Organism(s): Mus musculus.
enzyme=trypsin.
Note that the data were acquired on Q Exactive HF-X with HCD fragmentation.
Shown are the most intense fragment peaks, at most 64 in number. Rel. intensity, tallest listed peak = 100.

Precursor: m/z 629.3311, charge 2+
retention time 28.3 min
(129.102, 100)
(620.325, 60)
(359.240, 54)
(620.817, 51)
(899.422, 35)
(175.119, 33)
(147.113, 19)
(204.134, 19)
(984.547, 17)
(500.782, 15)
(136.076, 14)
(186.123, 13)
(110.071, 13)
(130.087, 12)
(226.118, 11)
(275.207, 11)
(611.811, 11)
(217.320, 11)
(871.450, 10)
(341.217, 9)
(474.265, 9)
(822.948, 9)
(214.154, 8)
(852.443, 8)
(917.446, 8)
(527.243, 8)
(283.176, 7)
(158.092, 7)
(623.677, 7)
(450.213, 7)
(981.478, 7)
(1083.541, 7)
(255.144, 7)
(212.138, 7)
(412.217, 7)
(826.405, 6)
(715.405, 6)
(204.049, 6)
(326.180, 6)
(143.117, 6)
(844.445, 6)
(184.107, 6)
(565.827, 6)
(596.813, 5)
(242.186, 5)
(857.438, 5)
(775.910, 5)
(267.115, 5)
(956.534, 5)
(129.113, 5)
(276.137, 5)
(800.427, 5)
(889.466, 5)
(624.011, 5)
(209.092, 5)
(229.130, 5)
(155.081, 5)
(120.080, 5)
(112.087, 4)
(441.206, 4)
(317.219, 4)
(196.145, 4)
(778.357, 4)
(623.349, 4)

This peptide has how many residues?
It has 10 residues.

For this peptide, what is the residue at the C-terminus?
Arginine [R].

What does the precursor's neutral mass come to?
Subtract 1.00728 from the m/z and multiply the result by 2: 1256.648 Da.

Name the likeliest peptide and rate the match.
QEREQIDLAR
Est. probability: 0.99

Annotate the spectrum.
112.087 R-NH3 immonium | 129.113 R immonium | 158.092 y1-NH3+ | 175.119 y1+ | 229.130 y2-NH3+ | 359.240 y3+ | 441.206 b7-H2O++ | 450.213 b7++ | 474.265 y4+ | 500.782 y8++ | 620.325 parent-H2O++ | 620.817 parent-NH3++ | 715.405 y6+ | 844.445 y7+ | 899.422 b7+ | 1083.541 b9+

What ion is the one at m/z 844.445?
m/z 844.445 = y7+; the last 7 residues (EQIDLAR), charge 1+.